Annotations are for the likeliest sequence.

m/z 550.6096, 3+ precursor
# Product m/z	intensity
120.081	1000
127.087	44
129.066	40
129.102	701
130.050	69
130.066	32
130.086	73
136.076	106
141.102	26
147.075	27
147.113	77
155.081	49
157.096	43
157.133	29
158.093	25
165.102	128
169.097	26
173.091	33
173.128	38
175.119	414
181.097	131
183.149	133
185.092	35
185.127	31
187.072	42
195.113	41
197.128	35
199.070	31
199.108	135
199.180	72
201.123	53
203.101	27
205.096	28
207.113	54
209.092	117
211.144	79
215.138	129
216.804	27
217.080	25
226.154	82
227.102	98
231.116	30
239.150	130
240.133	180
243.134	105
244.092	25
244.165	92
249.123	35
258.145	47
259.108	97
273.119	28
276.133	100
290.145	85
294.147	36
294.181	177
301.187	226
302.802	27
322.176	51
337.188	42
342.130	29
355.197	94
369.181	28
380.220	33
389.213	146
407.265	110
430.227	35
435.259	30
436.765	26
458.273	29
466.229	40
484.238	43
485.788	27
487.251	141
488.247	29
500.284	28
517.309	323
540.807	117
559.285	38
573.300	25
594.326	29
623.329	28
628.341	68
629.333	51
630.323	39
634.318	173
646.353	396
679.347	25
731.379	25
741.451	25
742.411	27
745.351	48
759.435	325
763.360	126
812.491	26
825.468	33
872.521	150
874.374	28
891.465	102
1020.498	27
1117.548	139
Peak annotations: 147.11 y1 +K, 244.17 y2 +P, 301.19 y3 +G, 430.23 y4 +E, 487.25 y5 +G, 634.32 y6 +F, 763.36 y7 +E, 1020.50 y9 +EK, 1117.55 y10 +P, 623.33 y11(2+) +K, 130.05 b1 +(ac)-S, 630.32 b5, 129.10 y1-18, 130.09 y1-17, 226.15 y2-18, 745.35 y7-18, 259.11 b2-18, 249.12 a2, 244.09 int GEG, 337.19 int KPE-18, 355.20 int KPE, 484.24 int PEKE, 120.08 imm(F)
Shortlist: {"(ac)-SFQKPEKEFGEGPK": "99%"}
Calculated monoisotopic mass: 1648.8097 Da
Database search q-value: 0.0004

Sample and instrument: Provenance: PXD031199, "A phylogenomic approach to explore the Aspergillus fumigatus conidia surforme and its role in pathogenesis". The sample: material: conidial surface peptides (trypsin shaving); medium: potato dextrose agar. The sample was digested using trypsin. Instrument for these spectra: Q Exactive HF.